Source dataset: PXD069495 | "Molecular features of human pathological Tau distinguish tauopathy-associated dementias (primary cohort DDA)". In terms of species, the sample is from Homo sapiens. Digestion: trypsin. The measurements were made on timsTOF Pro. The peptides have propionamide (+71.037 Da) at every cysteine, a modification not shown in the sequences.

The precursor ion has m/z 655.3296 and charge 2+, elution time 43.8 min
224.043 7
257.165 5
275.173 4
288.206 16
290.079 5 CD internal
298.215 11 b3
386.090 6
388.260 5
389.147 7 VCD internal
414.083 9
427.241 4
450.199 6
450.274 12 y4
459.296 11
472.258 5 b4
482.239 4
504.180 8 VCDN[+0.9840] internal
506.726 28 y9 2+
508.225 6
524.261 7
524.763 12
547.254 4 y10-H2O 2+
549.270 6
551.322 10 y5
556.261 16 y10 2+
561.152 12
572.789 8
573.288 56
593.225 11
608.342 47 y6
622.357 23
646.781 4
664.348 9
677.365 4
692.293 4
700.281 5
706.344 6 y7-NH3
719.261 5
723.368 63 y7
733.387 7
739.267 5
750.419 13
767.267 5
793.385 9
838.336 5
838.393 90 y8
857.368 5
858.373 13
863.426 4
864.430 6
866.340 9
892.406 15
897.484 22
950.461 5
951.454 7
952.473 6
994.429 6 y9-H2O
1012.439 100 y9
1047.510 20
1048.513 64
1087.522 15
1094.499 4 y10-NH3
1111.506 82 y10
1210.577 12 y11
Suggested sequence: VVVCDN[+0.9840]GTGFVK
How sure: secure
Alternatives: none found
Molecular formula: C57H92N14O19S | Calculated mass: 1308.6384 Da | Error: +4.8 ppm | Matched intensity: 52% | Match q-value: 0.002 | Neutral mass: 1308.645 Da